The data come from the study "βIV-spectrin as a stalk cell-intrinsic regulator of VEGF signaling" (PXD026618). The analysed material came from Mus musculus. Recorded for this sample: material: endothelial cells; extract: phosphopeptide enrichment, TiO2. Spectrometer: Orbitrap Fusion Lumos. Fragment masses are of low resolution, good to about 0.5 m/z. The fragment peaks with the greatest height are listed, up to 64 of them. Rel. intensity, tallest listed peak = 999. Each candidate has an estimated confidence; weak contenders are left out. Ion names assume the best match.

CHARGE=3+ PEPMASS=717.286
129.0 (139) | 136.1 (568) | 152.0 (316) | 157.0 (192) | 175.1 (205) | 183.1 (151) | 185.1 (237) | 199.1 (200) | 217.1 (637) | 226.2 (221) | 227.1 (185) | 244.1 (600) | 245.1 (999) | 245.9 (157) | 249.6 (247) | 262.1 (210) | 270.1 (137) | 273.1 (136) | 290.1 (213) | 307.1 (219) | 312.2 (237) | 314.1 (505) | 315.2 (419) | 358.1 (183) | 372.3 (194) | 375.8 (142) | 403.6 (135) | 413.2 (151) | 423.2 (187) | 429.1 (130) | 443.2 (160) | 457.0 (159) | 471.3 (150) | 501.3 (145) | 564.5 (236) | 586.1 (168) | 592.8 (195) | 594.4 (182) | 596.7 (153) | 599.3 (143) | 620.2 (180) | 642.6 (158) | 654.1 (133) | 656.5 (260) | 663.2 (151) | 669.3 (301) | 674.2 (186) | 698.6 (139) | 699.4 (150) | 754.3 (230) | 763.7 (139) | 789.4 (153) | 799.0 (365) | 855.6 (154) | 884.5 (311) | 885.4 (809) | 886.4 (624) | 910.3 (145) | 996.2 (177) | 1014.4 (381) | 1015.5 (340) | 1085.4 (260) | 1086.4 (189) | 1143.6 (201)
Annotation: 129.0 y1-18 | 217.1 a2 | 226.2 y2-18 | 244.1 y2 | 245.1 b2 | 358.1 b3 | 372.3 y3 | 429.1 b4 | 501.3 y4 | 885.4 y8-98 | 1085.4 y10-98 | 1086.4 y10-98+i
Best candidate: DELAELS[Phospho]EAES[Phospho]EGEEKPK
Confidence: very high
PTMs: phosphorylation on S7 and phosphorylation on S11; Formula: C82H134N20O43P2; Monoisotopic mass: 2148.8389 Da; Matched intensity: 28%; Cleavages seen: 6 of 17; Source protein: Chromodomain-helicase-DNA-binding protein 9 (Chd9, Q8BYH8); Organism: Mus musculus; Observed mass: 2148.836 Da; Order taken from the database: D1-E2, E5-E14, P17-K18